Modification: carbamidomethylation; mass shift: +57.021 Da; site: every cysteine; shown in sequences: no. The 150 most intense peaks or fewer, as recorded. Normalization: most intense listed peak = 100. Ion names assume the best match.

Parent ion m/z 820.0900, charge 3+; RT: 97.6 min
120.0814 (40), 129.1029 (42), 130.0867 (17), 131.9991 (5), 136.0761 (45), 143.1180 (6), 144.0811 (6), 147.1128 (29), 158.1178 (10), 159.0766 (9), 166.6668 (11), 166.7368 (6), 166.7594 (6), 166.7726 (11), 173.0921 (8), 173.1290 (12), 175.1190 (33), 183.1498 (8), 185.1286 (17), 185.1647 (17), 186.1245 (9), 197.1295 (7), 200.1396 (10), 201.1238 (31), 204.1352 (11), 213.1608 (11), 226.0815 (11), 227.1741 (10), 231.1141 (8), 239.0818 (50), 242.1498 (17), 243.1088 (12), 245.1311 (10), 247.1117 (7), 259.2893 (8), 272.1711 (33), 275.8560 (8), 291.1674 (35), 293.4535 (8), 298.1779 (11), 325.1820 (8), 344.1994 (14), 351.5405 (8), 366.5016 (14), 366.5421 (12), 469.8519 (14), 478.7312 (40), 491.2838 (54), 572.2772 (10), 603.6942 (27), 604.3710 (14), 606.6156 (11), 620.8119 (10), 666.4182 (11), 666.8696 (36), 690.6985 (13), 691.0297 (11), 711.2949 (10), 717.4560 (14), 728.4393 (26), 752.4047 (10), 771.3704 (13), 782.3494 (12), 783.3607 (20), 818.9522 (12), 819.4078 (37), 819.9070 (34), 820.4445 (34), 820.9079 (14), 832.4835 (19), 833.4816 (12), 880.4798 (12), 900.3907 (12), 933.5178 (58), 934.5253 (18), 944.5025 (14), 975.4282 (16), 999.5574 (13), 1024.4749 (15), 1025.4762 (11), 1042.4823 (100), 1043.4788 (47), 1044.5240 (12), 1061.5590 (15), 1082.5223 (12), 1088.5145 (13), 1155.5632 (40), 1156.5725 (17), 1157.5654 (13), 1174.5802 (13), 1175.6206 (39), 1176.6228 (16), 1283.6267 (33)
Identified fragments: y1 +K at 147.1128; y2 +G at 204.1352; y3 +S at 291.1674; y5 +SL at 491.2838; y6 +L at 604.3710; y7 +L at 717.4560; y8 +D at 832.4835; y9 +T at 933.5178; y11 +NQ at 1175.6206; b2 +LA at 185.1286; b9 at 1042.4823; b10 +I at 1155.5632; b11 +Q at 1283.6267; y1-18 at 129.1029; y1-17 at 130.0867; y2-18 at 186.1245; b9-18 at 1024.4749; imm. F at 120.0814; y8 M+1 at 833.4816; y9 M+1 at 934.5253; b9-18 M+1 at 1025.4762; b9 M+1 at 1043.4788; b10 M+1 at 1156.5725; y11 M+1 at 1176.6228
Leading candidate: LAVFHDETEIQNQTDLLSLSGK
ID confidence: very high, 99%
Runners-up: n/a
Mods: none; Calculated monoisotopic mass: 2457.2387 Da; Error: +3.8 ppm; Explained intensity: 40%; Source protein: Isoleucine--tRNA ligase, cytoplasmic (IARS1, P41252); Protein positions: 1129-1150

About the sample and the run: The sample comes from Homo sapiens. The sample: run type: fraction series; strain: HEK293; material: cells; dose: 25 µg peptide; fraction: 02. Fragmented using HCD.